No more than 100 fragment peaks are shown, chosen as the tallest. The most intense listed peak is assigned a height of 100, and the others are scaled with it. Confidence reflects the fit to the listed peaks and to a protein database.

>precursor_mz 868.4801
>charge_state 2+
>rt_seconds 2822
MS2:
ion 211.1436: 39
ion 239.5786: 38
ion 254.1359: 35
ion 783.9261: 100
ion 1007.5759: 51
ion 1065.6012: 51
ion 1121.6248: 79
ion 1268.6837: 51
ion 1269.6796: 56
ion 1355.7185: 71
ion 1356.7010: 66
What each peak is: 1007.5759 -> y9, 1121.6248 -> y11 +GG, 1268.6837 -> y12 +F, 1355.7185 -> y13 +S, 1269.6796 -> y12 M+1
Top candidate: GIPLSFGGPYLGLFAAR - fairly confident
Molecular formula: C84H126N20O20 | Error: -0.0 ppm | Bond coverage: 4 of 16 | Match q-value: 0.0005 | Source protein: Putative glycine dehydrogenase (Decarboxylating) subunit 1 (gcvPA, A0A0D8FYA5) | Protein positions: 268-284 | Organism: Ferrimicrobium acidiphilum | Observed mass: 1734.946 Da | Termini: one end was not made by the enzyme | Order not fixed by the main ion series: G1-L4, P9-R17

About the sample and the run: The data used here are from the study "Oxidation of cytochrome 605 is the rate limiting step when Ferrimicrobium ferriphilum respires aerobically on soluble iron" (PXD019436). The origin of the sample is Ferrimicrobium acidiphilum DSM 19497. Conditions of this sample: strain: DSM 19497; material: cells. The peptides result from digestion with trypsin. MS instrument: Orbitrap Fusion | fragmentation: HCD.